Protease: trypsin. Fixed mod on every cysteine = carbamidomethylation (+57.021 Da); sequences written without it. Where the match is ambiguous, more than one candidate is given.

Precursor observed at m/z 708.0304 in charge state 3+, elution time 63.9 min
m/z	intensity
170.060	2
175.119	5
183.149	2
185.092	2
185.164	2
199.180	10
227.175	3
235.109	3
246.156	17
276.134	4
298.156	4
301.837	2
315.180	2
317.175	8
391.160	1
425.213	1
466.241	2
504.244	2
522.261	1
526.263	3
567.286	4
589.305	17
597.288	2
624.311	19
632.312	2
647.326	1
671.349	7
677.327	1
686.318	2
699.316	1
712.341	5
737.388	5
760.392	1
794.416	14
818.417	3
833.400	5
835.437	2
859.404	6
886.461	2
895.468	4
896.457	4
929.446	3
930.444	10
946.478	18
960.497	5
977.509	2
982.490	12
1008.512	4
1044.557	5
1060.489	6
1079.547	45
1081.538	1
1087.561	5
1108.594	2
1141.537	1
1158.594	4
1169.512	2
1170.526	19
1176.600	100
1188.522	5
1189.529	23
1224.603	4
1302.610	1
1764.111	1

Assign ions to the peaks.
m/z 1176.600: y12
m/z 1079.547: y11
m/z 624.311: y6
m/z 946.478: b8
m/z 794.416: y8
m/z 982.490: y10
m/z 671.349: b6
m/z 175.119: y1
m/z 737.388: y7
m/z 1158.594: y12-H2O
m/z 298.156: b2-NH3
m/z 895.468: y9
m/z 567.286: y5
m/z 276.134: int. FQ
m/z 235.109: int. YA
m/z 929.446: b8-NH3
m/z 818.417: b7
m/z 466.241: y4
m/z 315.180: b2
m/z 504.244: int. IDFQ
m/z 185.092: int. PS
m/z 391.160: int. DFQ
m/z 522.261: b9^2+

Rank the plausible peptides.
1. WKGAIDFQPPSTGLGTYAGR | 99%

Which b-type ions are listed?
b2, b6, b7, b8 and b9.

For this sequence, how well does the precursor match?
The mass error is +2.4 ppm, as the calculated m/z is 708.0287.